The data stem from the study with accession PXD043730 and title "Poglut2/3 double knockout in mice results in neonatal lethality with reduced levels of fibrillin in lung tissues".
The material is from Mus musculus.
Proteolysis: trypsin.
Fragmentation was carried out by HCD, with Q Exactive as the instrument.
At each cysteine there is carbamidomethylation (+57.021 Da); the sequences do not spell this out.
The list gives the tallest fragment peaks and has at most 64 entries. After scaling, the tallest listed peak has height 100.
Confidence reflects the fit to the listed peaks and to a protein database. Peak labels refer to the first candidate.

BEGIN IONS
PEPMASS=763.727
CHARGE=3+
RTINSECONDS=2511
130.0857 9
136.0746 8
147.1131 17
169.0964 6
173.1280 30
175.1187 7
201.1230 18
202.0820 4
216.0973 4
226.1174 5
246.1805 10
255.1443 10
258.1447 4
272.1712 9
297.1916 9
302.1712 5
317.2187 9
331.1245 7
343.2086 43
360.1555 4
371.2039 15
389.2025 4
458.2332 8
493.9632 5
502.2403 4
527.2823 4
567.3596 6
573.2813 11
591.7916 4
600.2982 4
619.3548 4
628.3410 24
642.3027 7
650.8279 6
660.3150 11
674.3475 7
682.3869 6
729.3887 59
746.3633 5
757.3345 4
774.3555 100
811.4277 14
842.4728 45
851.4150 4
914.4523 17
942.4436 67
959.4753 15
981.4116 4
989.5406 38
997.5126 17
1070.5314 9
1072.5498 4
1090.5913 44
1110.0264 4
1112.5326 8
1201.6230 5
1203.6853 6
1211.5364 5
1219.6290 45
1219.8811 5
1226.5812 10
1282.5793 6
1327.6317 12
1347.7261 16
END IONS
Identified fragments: y1 +R = 175.12 | y2 +P = 272.17 | y3 +A = 343.21 | y4 +D = 458.23 | y6 +GL = 628.34 | y7 +T = 729.39 | y8 +I = 842.47 | y9 +F = 989.54 | y10 +T = 1090.59 | y11 +E = 1219.63 | y12 +K = 1347.73 | b3 +RVD = 371.20 | b4 +M = 502.24 | b5 +A = 573.28 | b6 +S = 660.32 | b7 +N = 774.36 | b9 +PA = 942.44 | b10 +K = 1070.53 | b11 2+ +E = 600.30 | y2-NH3 = 255.14 | y11-H2O = 1201.62 | b6-H2O = 642.30 | b7-NH3 = 757.33 | b16-NH3 2+ = 851.42 | a7 = 746.36 | a9 = 914.45 | internal PA = 169.10 | internal SN = 202.08 | internal KE = 258.14 | internal PAK = 297.19 | internal PAKET = 527.28 | internal PAKETF = 674.35
Leading candidate: RVDMASNPAKETFITGLDAPR
Assignment confidence: confident, 99%
Modifications: none
Formula: C98H161N29O32S
Calculated monoisotopic mass: 2288.1583 Da
Matched intensity: 70%
Source protein: Tenascin (Tnc, Q80YX1)
Residues: 877-897
Organism: Mus musculus
Neutral mass: 2288.159 Da